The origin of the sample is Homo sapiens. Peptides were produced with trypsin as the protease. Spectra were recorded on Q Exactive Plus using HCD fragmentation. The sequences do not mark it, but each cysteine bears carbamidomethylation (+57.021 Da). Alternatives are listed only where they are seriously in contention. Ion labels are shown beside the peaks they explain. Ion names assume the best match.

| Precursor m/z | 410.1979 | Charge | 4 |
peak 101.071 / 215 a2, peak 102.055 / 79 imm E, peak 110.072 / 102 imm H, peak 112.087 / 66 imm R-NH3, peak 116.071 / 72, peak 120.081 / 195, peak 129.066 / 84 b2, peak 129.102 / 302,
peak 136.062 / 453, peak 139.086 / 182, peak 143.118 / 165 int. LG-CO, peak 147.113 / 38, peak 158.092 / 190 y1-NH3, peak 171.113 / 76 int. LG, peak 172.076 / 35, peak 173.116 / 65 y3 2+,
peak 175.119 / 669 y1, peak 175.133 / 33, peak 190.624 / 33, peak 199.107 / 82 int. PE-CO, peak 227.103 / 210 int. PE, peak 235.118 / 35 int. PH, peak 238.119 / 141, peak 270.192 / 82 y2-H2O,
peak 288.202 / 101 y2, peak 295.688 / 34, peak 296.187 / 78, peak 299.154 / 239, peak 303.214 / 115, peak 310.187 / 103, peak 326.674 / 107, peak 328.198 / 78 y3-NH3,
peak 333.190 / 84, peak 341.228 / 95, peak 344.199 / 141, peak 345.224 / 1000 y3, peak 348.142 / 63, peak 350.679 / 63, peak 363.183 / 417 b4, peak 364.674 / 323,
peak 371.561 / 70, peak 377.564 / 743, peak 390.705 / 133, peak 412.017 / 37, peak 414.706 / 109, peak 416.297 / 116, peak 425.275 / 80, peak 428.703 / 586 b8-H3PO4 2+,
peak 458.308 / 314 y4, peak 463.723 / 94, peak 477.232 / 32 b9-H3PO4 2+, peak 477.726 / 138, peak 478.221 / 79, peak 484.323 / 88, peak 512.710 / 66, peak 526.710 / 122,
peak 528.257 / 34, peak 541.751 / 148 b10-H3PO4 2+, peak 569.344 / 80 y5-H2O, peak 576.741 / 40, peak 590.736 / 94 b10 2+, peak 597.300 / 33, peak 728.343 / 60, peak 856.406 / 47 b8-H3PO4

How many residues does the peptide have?
The peptide has 14 residues.

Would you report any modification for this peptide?
Yes (phosphorylation on S7).

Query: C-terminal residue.
Arginine (R)

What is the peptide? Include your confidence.
GAPHRHS[Phospho]MPELGLR (prob. 0.99)

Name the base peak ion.
At m/z 345.224: y3, corresponding to the last 3 residues (GLR), charge 1+.

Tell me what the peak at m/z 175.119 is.
m/z 175.119 is due to y1, that is, the last residue (R), charge 1+.